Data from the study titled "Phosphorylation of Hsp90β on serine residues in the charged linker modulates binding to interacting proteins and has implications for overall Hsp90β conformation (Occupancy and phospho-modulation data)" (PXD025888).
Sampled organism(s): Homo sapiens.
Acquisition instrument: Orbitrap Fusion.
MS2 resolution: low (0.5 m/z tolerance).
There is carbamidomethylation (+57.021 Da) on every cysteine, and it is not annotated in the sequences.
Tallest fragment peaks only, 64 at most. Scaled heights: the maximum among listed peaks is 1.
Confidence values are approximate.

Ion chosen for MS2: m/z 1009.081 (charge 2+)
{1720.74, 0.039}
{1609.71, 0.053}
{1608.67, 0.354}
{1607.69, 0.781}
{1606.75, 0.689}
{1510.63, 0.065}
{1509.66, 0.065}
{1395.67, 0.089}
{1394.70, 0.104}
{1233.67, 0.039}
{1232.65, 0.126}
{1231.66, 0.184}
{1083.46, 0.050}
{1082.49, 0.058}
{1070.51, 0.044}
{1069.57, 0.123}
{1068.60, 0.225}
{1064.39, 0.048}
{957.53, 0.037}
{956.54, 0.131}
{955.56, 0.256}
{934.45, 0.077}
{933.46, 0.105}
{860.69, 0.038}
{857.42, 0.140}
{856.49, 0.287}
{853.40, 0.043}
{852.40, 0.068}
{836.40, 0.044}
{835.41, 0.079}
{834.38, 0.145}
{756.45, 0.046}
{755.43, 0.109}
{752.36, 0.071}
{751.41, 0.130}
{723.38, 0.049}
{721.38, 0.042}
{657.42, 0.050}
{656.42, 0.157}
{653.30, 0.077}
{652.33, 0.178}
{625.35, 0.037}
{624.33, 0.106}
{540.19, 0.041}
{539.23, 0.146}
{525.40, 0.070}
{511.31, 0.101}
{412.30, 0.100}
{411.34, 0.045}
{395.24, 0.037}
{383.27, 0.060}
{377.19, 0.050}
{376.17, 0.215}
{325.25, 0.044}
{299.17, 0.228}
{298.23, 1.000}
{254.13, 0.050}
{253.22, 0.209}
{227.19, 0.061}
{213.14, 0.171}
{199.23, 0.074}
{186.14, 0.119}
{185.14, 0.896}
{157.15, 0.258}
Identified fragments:
* 325.25 = y3
* 412.30 = y4
* 525.40 = y5
* 656.42 = y6
* 755.43 = y7
* 856.49 = y8
* 955.56 = y9
* 1068.60 = y10
* 1231.66 = y11
* 1394.70 = y12
* 1509.66 = y13
* 1606.75 = y14
* 860.69 = y15++
* 185.14 = b2
* 298.23 = b3
* 411.34 = b4
* 395.24 = y4-NH3
* 157.15 = a2
* 383.27 = a4
* 657.42 = y6 iso1
* 756.45 = y7 iso1
* 857.42 = y8 iso1
* 956.54 = y9 iso1
* 1069.57 = y10 iso1
* 1232.65 = y11 iso1
* 1395.67 = y12 iso1
* 1510.63 = y13 iso1
* 1607.69 = y14 iso1
Proposed sequence: ALLLPDYYLVTVMLSGIK[Label:13C(6)15N(2)] - near certain, 99%
Calculated monoisotopic mass: 2016.1461 Da
Measured neutral mass: 2016.147 Da